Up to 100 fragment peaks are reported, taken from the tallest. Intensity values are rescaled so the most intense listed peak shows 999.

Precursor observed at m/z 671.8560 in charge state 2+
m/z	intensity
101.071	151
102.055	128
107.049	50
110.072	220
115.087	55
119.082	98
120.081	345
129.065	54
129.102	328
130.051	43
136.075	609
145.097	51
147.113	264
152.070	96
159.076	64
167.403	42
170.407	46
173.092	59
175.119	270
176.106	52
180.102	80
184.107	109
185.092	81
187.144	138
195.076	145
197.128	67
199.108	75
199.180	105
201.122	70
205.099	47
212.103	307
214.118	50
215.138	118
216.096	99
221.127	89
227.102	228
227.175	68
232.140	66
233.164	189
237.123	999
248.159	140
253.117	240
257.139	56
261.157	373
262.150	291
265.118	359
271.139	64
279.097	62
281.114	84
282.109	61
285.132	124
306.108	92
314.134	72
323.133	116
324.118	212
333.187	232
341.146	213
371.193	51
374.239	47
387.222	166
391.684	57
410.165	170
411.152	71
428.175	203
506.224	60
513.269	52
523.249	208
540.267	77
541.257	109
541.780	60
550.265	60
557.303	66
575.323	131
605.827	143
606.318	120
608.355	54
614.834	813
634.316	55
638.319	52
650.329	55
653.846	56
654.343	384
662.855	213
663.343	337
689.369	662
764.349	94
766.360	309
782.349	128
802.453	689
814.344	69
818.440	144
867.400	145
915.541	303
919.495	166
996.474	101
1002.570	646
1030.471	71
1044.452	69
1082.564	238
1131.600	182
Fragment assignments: 175.119 y1 +R; 262.150 y2 +S; 333.187 y3 +A; 575.323 y4 +K[GG]; 689.369 y5 +N; 802.453 y6 +L; 915.541 y7 +L; 1002.570 y8 +S; 1131.600 y9 +E; 614.834 y10²⁺ +P; 212.103 b2 +NP; 341.146 b3 +E; 428.175 b4 +S; 541.257 b5 +L; 654.343 b6 +L; 557.303 y9-H2O²⁺; 605.827 y10-H2O²⁺; 606.318 y10-NH3²⁺; 195.076 b2-NH3; 323.133 b3-H2O; 324.118 b3-NH3; 410.165 b4-H2O; 411.152 b4-NH3; 523.249 b5-H2O; 184.107 a2; 513.269 a5; 662.855 precursor-H2O²⁺; 663.343 precursor-NH3²⁺; 159.076 int(AS); 199.108 int(PE-CO); 199.180 int(LL-CO); 201.122 int(SL); 227.102 int(PE); 227.175 int(LL); 314.134 int(PES); 102.055 E immonium
Assignment: NPESLLNK[GG]ASR
How sure: confident, 99%
Modified residues: a diglycine remnant of ubiquitin on K8
Molecular formula: C55H95N19O20
Theoretical neutral mass: 1341.7001 Da
Precursor error: -2.0 ppm
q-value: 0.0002
Residues the ladder does not order: none

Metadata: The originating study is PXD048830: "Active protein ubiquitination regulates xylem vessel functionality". Origin (species): Arabidopsis thaliana. Sample conditions: material: seedling; treatment: dexamethasone (DEX); dose: 10 uM; time: 6 h; medium: Murashige and Skoog medium; extract: ubiquitin remnant (K-ε-GG) peptide immunoprecipitation. The proteins were cleaved with trypsin. These are HCD spectra acquired on Q Exactive Plus.